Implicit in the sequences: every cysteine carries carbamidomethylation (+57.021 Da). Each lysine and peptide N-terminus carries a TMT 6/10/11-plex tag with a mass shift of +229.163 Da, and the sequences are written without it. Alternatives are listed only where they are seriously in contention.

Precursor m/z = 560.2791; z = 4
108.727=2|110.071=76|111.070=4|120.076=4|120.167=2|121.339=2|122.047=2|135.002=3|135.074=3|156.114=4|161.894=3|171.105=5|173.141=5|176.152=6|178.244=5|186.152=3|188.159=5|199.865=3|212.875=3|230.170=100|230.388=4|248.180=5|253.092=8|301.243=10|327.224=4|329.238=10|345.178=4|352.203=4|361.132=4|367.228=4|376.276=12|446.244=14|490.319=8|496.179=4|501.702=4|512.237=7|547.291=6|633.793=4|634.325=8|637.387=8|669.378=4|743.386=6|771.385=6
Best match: TDTSHHDQDHPTFNK
Estimated confidence: firm
Modifications: only the fixed ones
Formula: C90[13C]8H146N26[15N]2O32
Calculated monoisotopic mass: 2237.0867 Da
Precursor mass error: +0.3 ppm
Backbone bonds with an ion: 8 of 14
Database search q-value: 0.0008
Precursor neutral mass: 2237.087 Da
Order not fixed by the main ion series: T1-D2, H6-D7, Q8-T12
Fragment matches: y1 = 376.276, y2 = 490.319, y3 = 637.387, b2 = 446.244, b3 = 547.291, b4 = 634.325, b5 = 771.385, b7++ = 512.237, a5 = 743.386, int. HDQD = 496.179, immonium H = 110.071, whole tag = 230.170

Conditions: The sample analysed here came from Homo sapiens. The sample: material: secretome (cell culture supernatant). Proteolysis: trypsin. Measurements were performed with Q Exactive as the instrument.